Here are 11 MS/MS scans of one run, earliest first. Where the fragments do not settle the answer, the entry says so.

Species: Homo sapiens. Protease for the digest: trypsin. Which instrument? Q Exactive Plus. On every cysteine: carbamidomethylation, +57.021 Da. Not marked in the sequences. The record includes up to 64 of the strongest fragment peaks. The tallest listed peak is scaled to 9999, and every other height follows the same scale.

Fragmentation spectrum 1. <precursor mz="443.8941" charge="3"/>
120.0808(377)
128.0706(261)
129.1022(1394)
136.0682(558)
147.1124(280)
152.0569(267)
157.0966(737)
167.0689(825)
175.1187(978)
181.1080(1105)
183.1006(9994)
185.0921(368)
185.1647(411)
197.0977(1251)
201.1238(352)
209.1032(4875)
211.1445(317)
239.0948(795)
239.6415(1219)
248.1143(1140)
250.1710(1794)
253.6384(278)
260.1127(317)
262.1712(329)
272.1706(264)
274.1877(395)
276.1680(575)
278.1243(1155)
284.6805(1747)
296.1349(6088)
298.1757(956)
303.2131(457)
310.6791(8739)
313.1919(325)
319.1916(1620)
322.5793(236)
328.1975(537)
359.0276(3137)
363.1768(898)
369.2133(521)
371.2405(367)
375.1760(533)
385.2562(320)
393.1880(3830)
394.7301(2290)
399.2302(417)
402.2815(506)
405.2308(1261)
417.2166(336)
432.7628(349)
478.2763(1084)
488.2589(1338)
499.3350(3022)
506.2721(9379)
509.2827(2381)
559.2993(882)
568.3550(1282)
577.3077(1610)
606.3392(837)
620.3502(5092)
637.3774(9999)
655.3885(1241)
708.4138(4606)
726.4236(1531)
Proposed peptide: HASPLASS(ph)PVRK
ID confidence: 99%
Assignments:
ion	m/z
b5	506.2721
b3	296.1349
b2	209.1032
b4	393.1880
y4	499.3350
y4^2	250.1710
y5-H3PO4^2	284.6805
b6	577.3077
y7-H3PO4	726.4236
y1-H2O	129.1022
b5-H2O	488.2589
y5-H3PO4	568.3550
b4^2	197.0977
y6-H3PO4	655.3885
b3-H2O	278.1243
a2	181.1080
a5	478.2763
internal-SPL	298.1757
b6-H2O	559.2993
internal-SP-CO	157.0966
y6-H3PO4^2	328.1975
b4-H2O	375.1760
internal-ASPL	369.2133
y3	402.2815
y2	303.2131
internal-SP	185.0921
y3-NH3	385.2562
internal-PL	211.1445
y1	147.1124
b5^2	253.6384

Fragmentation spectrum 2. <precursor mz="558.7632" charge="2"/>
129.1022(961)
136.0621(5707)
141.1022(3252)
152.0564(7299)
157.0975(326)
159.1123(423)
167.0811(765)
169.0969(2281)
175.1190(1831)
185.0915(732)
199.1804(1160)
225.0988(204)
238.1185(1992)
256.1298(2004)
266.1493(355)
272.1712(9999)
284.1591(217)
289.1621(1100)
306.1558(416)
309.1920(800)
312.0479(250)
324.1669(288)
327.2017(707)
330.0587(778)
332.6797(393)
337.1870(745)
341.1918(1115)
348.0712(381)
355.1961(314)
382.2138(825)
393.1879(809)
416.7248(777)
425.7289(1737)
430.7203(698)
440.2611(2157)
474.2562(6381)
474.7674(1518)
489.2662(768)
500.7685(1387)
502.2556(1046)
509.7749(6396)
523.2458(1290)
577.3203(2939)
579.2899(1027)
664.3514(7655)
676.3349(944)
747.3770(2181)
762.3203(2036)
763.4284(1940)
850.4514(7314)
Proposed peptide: APSVSHVS(ph)PR
ID confidence: 99%
Assignments:
ion	m/z
y2	272.1712
y6-H3PO4	664.3514
y8-H3PO4	850.4514
prec-H3PO4^2	509.7749
y9-H3PO4^2	474.2562
a2	141.1022
y5-H3PO4	577.3203
b2	169.0969
b8-H3PO4	747.3770
y4-H3PO4	440.2611
y6	762.3203
b3	256.1298
b3-H2O	238.1185
y7-H3PO4	763.4284
y1	175.1190
y8-H3PO4^2	425.7289
y9^2	523.2458
y3-H3PO4	341.1918
y5-H3PO4^2	289.1621
b6	579.2899
y7-H3PO4^2	382.2138
internal-PS-H2O	167.0811
b4-H2O	337.1870
internal-PS	185.0915
a4	327.2017
internal-VSH-H2O	306.1558
y6-H3PO4^2	332.6797
internal-PSV-H2O	266.1493
internal-PS-CO	157.0975
b4	355.1961
internal-VSH	324.1669
internal-PSV	284.1591
internal-SH	225.0988

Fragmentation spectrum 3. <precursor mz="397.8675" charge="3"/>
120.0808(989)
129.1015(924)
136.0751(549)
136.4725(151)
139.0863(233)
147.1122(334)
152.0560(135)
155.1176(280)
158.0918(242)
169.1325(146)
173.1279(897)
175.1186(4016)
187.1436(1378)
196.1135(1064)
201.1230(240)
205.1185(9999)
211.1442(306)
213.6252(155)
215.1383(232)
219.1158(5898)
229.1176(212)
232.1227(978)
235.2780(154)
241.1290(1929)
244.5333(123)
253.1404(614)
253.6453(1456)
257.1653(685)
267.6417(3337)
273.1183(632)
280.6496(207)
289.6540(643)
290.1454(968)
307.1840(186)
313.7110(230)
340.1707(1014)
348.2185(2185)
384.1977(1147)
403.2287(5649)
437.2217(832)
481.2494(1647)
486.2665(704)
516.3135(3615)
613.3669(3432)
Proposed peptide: GRTS(ph)PPLLDR
ID confidence: 65%
Alternative assignments: GRT(ph)SPPLLDR [30%]
Assignments (top candidate):
ion	m/z
y3	403.2287
y1	175.1186
y4	516.3135
y5	613.3669
b5-H3PO4^2	241.1290
b5-H3PO4	481.2494
b4-H3PO4	384.1977
y2	290.1454
b6-H3PO4^2	289.6540
y2-NH3	273.1183
b3^2	158.0918
y5^2	307.1840

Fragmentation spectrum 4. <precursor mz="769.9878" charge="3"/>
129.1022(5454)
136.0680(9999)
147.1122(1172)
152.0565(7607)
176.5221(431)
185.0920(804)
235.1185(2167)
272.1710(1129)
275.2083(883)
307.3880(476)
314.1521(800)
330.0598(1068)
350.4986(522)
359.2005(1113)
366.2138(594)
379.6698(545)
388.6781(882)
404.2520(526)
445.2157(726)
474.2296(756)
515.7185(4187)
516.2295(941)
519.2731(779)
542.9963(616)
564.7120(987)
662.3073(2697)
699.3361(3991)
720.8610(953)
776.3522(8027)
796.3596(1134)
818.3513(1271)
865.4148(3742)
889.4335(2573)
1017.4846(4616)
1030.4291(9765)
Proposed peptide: HPPMAQNLQYPDDS(ph)DDEKK
ID confidence: 99%
Assignments:
ion	m/z
y9-H3PO4	1030.4291
b7	776.3522
y1-H2O	129.1022
b9	1017.4846
y9-H3PO4^2	515.7185
b6	662.3073
b8	889.4335
b2	235.1185
y7-H3PO4	818.3513
y1	147.1122
y9^2	564.7120
b5-H2O	516.2295
y2	275.2083
b7^2	388.6781
y4	519.2731
b8^2	445.2157
b7-H2O^2	379.6698
y3	404.2520

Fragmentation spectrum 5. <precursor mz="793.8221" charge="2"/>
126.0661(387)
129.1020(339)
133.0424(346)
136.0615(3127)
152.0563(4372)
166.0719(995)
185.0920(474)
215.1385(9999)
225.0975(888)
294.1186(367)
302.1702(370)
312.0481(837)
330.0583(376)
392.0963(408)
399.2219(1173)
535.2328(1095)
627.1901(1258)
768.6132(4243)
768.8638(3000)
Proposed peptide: SHS(ph)PSSPDPDTPSPV
ID confidence: 80%
Assignments:
ion	m/z
y2	215.1385
y4	399.2219
b2	225.0975
b3	392.0963
y3	302.1702
b3-H3PO4	294.1186

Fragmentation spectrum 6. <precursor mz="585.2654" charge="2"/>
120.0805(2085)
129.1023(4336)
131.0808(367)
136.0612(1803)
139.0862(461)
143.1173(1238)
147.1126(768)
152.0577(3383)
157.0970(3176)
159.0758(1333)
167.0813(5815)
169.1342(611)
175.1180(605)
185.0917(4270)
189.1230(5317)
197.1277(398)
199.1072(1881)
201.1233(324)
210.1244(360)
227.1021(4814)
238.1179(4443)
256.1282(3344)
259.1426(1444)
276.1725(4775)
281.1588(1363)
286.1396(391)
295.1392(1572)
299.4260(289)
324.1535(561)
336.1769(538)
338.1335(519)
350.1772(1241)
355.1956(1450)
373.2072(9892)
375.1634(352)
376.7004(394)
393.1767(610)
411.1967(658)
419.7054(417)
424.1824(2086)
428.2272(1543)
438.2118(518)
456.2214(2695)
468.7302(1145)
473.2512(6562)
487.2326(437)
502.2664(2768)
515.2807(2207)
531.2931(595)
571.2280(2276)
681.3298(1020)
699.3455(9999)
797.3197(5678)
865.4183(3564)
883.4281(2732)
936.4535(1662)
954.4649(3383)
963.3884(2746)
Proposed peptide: KFS(ph)QPEPSAV
ID confidence: 99%
Assignments:
ion	m/z
b6-H3PO4	699.3455
y4	373.2072
b4-H3PO4	473.2512
internal-PS-H2O	167.0813
b6	797.3197
y2	189.1230
internal-PE	227.1021
b2	276.1725
internal-PSA-H2O	238.1179
internal-PS	185.0917
b9-H3PO4	954.4649
internal-PSA	256.1282
internal-PS-CO	157.0970
b8-H2O	963.3884
b8-H3PO4	883.4281
b4	571.2280
immonium F	120.0805
internal-PE-CO	199.1072
y4-H2O	355.1956
b2-NH3	259.1426
internal-SA	159.0758
b6-H3PO4^2	350.1772
internal-PEP	324.1535
internal-SA-CO	131.0808

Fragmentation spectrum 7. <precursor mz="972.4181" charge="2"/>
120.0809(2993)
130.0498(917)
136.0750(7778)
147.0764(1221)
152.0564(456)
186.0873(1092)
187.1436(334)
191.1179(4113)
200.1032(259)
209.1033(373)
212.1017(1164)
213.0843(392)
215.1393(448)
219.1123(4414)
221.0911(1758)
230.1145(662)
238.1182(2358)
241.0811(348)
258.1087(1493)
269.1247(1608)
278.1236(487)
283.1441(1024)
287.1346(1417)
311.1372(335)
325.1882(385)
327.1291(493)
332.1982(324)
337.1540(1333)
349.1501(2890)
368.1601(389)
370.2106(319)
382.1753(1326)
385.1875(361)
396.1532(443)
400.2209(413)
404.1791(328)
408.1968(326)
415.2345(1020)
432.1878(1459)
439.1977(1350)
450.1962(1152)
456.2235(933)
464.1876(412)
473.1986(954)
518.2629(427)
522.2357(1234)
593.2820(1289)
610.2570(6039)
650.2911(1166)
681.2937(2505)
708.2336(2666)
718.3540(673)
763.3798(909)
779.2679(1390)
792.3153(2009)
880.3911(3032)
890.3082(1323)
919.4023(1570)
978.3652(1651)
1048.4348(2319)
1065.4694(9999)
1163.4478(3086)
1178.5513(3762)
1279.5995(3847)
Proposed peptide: AFYGQTLGQAQAHS(ph)QEQ
ID confidence: 99%
Assignments:
ion	m/z
y10-H3PO4	1065.4694
immonium Y	136.0750
y5-H3PO4	610.2570
b2	219.1123
a2	191.1179
y12-H3PO4	1279.5995
y11-H3PO4	1178.5513
y10	1163.4478
y8-H3PO4	880.3911
immonium F	120.0809
internal-YGQ	349.1501
y5	708.2336
y6-H3PO4	681.2937
internal-YG	221.0911
y8	978.3652
internal-GQT-H2O	269.1247
y2-H2O	258.1087
internal-GQT	287.1346
y6	779.2679
b4	439.1977
b3	382.1753
y7-NH3	890.3082
y1	147.0764
b6-H2O	650.2911
internal-QT-H2O	212.1017
internal-YGQT	450.1962
internal-GQ	186.0873
internal-FY-CO	283.1441
y4-H3PO4	473.1986
y1-NH3	130.0498
b7-H2O	763.3798
internal-QT	230.1145
internal-TL	215.1393
internal-GQTL	400.2209
internal-FYG	368.1601
internal-AH	209.1033
internal-FY	311.1372
internal-TL-CO	187.1436
y3	404.1791
internal-AQAH	408.1968
internal-LGQA	370.2106
internal-QA	200.1032

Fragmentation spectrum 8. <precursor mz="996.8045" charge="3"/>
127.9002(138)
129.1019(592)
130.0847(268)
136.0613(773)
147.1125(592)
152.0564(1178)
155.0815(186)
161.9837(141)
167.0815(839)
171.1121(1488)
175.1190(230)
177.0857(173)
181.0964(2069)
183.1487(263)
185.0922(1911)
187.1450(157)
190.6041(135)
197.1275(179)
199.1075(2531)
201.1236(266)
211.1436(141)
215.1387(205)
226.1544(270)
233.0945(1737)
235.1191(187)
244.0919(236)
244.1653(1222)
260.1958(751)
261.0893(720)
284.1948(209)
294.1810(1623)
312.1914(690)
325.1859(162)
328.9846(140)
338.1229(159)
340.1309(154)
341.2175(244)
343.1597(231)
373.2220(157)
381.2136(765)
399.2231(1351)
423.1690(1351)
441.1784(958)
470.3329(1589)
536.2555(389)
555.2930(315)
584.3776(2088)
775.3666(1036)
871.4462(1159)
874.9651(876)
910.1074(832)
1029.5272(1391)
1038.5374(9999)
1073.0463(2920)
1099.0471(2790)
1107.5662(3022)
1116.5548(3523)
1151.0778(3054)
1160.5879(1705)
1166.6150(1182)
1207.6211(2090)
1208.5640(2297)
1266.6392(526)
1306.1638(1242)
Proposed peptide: EMPTLSSS(ph)PTEERPTVGPGQQDNPLLK
ID confidence: 85%
Assignments:
ion	m/z
y19^2	1038.5374
y21-H3PO4^2	1116.5548
y20-H3PO4^2	1073.0463
internal-PT	199.1075
y5	584.3776
internal-PT-H2O	181.0964
a2	233.0945
internal-PTL-H2O	294.1810
y4	470.3329
internal-PT-CO	171.1121
y19-H2O^2	1029.5272
internal-PTLS	399.2231
y11	1166.6150
b4-H2O	441.1784
y16^2	874.9651
y25^3	910.1074
y2	260.1958
b2	261.0893
internal-PTL	312.1914
y1	147.1125
y1-H2O	129.1019
y1-NH3	130.0847
internal-LS	201.1236
internal-PL-CO	183.1487
internal-QD	244.0919
internal-TL	215.1387
internal-GP	155.0815
internal-TL-H2O	197.1275
internal-NPL	325.1859
y3^2	187.1450
b3-H2O	340.1309
internal-PL	211.1436

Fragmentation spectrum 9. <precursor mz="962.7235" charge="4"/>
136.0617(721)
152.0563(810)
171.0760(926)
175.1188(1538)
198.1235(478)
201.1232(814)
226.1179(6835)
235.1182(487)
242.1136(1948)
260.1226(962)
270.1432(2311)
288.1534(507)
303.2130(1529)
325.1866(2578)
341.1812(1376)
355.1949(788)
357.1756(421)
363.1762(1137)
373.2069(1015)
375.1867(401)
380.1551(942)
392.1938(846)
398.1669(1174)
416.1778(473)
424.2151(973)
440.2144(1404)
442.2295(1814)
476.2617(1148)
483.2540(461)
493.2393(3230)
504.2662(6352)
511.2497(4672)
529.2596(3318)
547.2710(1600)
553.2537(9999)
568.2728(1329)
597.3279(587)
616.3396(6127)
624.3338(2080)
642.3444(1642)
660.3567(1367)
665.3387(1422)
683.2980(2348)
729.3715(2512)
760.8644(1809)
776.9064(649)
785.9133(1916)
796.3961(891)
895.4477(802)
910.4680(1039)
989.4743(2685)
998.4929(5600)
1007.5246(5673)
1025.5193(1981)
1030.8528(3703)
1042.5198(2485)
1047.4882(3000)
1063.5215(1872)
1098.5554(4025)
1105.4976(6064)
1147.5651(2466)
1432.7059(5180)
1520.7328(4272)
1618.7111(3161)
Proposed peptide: SSISTALPQVNEDLVSLPHQLPEASEPPQS(ph)PSEKR
ID confidence: 90%
Assignments:
ion	m/z
y9^2	553.2537
internal-PQ	226.1179
y9-H3PO4^2	504.2662
y5	616.3396
y9	1105.4976
y9-H3PO4	1007.5246
y18-H3PO4^2	998.4929
y14-H3PO4	1520.7328
y20-H3PO4^2	1098.5554
b6-H2O	529.2596
y14	1618.7111
y18^2	1047.4882
internal-PQV	325.1866
internal-PQVNED	683.2980
b3-H2O	270.1432
internal-STA-H2O	242.1136
y28^3	1063.5215
internal-PSEK	442.2295
y14-H3PO4^2	760.8644
b7-H2O	642.3444
b6	547.2710
y1	175.1188
y2	303.2130
b7	660.3567
internal-PQVNE	568.2728
internal-LPHQ	476.2617
internal-PHQ	363.1762
y8-H3PO4	910.4680
internal-ISTA	373.2069
internal-STA	260.1226
internal-SI	201.1232
b3	288.1534
internal-PH	235.1182
internal-PQ-CO	198.1235
b4-H2O	357.1756
b4	375.1867

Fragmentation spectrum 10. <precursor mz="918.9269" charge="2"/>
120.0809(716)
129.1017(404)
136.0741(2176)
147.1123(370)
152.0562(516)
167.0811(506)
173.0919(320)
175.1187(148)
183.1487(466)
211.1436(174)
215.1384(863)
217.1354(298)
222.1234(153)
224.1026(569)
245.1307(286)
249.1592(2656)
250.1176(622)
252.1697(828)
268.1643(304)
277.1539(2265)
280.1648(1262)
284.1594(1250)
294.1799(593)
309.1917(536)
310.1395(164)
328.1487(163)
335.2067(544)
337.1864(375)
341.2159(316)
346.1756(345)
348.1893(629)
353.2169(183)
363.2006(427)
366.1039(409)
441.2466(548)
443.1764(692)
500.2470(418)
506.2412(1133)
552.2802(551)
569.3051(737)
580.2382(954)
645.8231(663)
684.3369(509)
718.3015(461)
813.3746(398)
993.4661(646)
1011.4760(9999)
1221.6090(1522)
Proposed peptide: YLATS(ph)PIPTEDQFFK
ID confidence: 95%
Assignments:
ion	m/z
y8	1011.4760
a2	249.1592
b2	277.1539
immonium Y	136.0741
y10	1221.6090
y8^2	506.2412
y4	569.3051
immonium F	120.0809
internal-PTED	443.1764
y11-H3PO4^2	645.8231
y8-H2O	993.4661
b3	348.1893
y2	294.1799
y4-NH3	552.2802
y3	441.2466
y5	684.3369
internal-PI-CO	183.1487
internal-PTEDQF	718.3015
internal-TS(ph)P	366.1039
y1-H2O	129.1017
y6	813.3746
y1	147.1123
internal-AT	173.0919
internal-PI	211.1436
internal-PTE-H2O	310.1395
internal-PTE	328.1487

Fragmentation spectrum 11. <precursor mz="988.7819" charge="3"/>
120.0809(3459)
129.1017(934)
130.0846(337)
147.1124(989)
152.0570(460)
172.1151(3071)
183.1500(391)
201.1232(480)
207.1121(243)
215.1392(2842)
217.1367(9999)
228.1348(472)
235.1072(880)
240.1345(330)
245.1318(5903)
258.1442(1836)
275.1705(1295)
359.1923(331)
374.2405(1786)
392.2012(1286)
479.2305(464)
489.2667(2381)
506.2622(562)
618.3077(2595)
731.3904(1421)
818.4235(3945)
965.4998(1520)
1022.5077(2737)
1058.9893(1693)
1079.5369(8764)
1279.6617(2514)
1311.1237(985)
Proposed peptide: MLFSSALVS(ph)SHSDNESLGGFSIEDVQK
ID confidence: 35%
Alternative assignments: MLFSSALVSSHS(ph)DNESLGGFSIEDVQK [30%]; MLFSSALVSS(ph)HSDNESLGGFSIEDVQK [25%]
Assignments (top candidate):
ion	m/z
a2	217.1367
y10	1079.5369
b2	245.1318
y7	818.4235
immonium F	120.0809
y9	1022.5077
y5	618.3077
y12	1279.6617
y4	489.2667
y2-NH3	258.1442
y3	374.2405
y20-H3PO4^2	1058.9893
y8	965.4998
y6	731.3904
y2	275.1705
b3	392.2012
y1	147.1124
y1-H2O	129.1017
internal-FS	235.1072
internal-SL	201.1232
internal-VQ	228.1348
b4	479.2305
y1-NH3	130.0846
internal-SSAL	359.1923
internal-FS-CO	207.1121